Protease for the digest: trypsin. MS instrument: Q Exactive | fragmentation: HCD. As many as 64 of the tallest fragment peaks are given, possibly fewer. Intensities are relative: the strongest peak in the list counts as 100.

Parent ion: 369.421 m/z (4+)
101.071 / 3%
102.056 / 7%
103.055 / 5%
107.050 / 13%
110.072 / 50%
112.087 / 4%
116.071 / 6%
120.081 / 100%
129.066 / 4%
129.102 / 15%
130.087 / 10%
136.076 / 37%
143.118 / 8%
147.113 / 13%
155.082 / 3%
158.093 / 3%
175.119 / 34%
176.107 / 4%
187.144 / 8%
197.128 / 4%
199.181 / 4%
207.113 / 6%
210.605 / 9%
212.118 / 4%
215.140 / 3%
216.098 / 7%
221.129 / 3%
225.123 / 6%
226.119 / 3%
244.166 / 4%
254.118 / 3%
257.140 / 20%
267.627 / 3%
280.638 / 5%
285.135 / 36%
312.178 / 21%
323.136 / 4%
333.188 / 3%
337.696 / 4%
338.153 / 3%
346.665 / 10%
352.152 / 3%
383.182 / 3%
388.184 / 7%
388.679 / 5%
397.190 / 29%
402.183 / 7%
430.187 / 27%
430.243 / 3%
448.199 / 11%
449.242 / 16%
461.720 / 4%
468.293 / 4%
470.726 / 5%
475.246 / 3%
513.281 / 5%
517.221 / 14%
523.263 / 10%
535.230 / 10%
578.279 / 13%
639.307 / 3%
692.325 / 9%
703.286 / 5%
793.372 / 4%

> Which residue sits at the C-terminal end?
That is arginine (R).

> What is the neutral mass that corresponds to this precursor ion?
From (m/z − 1.00728) × 4 we get 1473.655 Da.

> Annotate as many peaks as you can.
* 102.056 = imm. E
* 110.072 = imm. H
* 112.087 = imm. R-NH3
* 120.081 = imm. F
* 136.076 = imm. Y
* 158.093 = y(1)-NH3
* 175.119 = y(1)
* 216.098 = int TN
* 225.123 = y(3)++
* 257.140 = a(2)
* 280.638 = y(4)-H2O++
* 285.135 = b(2)
* 312.178 = y(2)
* 338.153 = y(5)-NH3++
* 346.665 = y(5)++
* 388.184 = y(6)-H2O++
* 388.679 = y(6)-NH3++
* 397.190 = y(6)++
* 430.187 = b(3)-H2O
* 448.199 = b(3)
* 449.242 = y(3)
* 461.720 = y(7)-H2O++
* 470.726 = y(7)++
* 517.221 = b(4)-H2O
* 535.230 = b(4)
* 578.279 = y(4)
* 692.325 = y(5)
* 793.372 = y(6)

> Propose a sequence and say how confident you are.
HFYSFTNEHHR (near certain)

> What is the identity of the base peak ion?
The ion observed at m/z 120.081 is imm. F. It represents the immonium ion of phenylalanine.

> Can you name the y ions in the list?
y1, y2, y3, y4, y5, y6 and y7.

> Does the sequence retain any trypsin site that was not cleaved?
No site was missed.

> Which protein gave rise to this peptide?
DIS3 homolog, exosome endoribonuclease and 3'-5' exoribonuclease (DIS3, A0A8V0X405, Gallus gallus), residues 120 to 130.